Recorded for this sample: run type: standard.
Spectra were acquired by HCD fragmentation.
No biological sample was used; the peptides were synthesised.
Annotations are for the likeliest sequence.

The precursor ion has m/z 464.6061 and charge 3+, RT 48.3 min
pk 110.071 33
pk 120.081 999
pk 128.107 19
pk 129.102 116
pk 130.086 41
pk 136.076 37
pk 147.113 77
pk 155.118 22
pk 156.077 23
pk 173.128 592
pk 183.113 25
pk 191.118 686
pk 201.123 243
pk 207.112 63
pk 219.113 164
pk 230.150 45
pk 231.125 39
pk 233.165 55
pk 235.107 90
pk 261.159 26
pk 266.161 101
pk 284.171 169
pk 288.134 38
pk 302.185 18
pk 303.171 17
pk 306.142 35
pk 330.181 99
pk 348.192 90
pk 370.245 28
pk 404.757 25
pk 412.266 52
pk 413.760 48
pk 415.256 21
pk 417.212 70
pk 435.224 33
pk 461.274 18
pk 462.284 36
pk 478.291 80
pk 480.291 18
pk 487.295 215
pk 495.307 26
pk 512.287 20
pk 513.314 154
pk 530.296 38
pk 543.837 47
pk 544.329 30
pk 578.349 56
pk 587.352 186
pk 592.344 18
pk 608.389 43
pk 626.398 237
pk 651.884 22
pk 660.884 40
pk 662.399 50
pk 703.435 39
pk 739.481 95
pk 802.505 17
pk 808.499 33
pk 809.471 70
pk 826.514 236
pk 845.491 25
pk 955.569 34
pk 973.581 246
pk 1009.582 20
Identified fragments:
immonium H	110.071
immonium F	120.081
y1-H2O	129.102
y1-NH3	130.086
y1	147.113
SI-CO internal	173.128
SI-H2O internal	183.113
a2	191.118
SI internal	201.123
FS-CO internal	207.112
b2	219.113
TK internal	230.150
IF-CO internal	233.165
FS internal	235.107
IF internal	261.159
y2-H2O	266.161
y2	284.171
b3-H2O	288.134
b3	306.142
FSI-H2O internal	330.181
FSI internal	348.192
y6²⁺	370.245
y7-H2O²⁺	404.757
y3	412.266
y7²⁺	413.760
SILT internal	415.256
SIFS internal	435.224
IFSI internal	461.274
y8-H2O²⁺	478.291
LTKH internal	480.291
y8²⁺	487.295
y4-H2O	495.307
y4	513.314
y9²⁺	543.837
y10-H2O²⁺	578.349
y10²⁺	587.352
y5-H2O	608.389
y5	626.398
y11-H2O²⁺	651.884
y11²⁺	660.884
y6	739.481
y7-H2O	808.499
y7	826.514
y8-H2O	955.569
y8	973.581
Proposed sequence: AFSIFSILTKHK - 99%
Modifications: none; Calculated monoisotopic mass: 1390.7973 Da; Share of listed intensity explained: 90%; Measured neutral mass: 1390.796 Da